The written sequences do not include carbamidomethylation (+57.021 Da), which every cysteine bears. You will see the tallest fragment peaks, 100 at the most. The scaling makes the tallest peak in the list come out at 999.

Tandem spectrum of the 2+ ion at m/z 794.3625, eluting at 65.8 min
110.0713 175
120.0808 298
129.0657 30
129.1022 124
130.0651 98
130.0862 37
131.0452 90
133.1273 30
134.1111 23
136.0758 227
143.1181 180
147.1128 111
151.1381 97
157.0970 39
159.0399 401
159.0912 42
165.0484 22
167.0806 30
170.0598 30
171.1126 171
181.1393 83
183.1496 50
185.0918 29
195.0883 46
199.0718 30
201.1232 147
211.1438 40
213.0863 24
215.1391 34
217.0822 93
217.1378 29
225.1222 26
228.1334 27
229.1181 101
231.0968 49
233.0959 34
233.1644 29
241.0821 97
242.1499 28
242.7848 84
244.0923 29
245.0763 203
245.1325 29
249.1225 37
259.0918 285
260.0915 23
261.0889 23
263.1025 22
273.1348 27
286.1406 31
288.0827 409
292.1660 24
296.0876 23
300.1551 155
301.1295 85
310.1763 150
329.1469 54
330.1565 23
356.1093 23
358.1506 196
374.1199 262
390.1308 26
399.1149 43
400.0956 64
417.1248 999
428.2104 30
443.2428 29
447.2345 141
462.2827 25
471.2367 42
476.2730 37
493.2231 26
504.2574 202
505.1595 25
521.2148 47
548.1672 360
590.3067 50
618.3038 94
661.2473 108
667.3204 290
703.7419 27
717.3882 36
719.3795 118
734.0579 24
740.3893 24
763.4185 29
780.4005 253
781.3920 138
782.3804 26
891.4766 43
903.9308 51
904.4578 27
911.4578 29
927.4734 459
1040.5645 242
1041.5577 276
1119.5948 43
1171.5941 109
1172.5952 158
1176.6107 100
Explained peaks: y1 = 147.1128 | y2 = 310.1763 | y3 = 447.2345 | y4 = 504.2574 | y5 = 667.3204 | y6 = 780.4005 | y7 = 927.4734 | y8 = 1040.5645 | y9 = 1171.5941 | b1 = 159.0399 | b2 = 288.0827 | b3 = 417.1248 | b4 = 548.1672 | b5 = 661.2473 | y1-H2O = 129.1022 | y1-NH3 = 130.0862 | y2-H2O = 292.1660 | b3-H2O = 399.1149 | a1 = 131.0452 | a2 = 260.0915 | GH internal = 195.0883 | ML-CO internal = 217.1378 | EE-CO internal = 231.0968 | EM-CO internal = 233.0959 | EE-H2O internal = 241.0821 | ML internal = 245.1325 | EE internal = 259.0918 | EM internal = 261.0889 | HY-CO internal = 273.1348 | HY internal = 301.1295 | YGH internal = 358.1506 | EEM internal = 390.1308 | IYGH internal = 471.2367 | YGHY internal = 521.2148 | imm(H) = 110.0713 | imm(F) = 120.0808 | imm(Y) = 136.0758 | y9 13C = 1172.5952
Interpretation: [+43.0058]-DEEMLFIYGHYK (confidence 99%)
Formula: C73H102N16O22S; Theoretical neutral mass: 1586.7075 Da; Precursor error: +1.8 ppm; Cleavages seen: 11 of 11; Protein match: Acyl-CoA-binding protein (DBI, P07108); Precursor neutral mass: 1586.710 Da

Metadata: The sample originates from Homo sapiens. Sample conditions: strain: HCA2-hTert; material: primary fibroblasts; genotype: wild type; treatment: heavy SILAC labeling (13C6 Arg, 13C6 Lys); time: 4 days of labeling; medium: SILAC MEM with 15% dialyzed FBS; setting: confluent quiescent culture; fraction: 4. Fragmentation | HCD.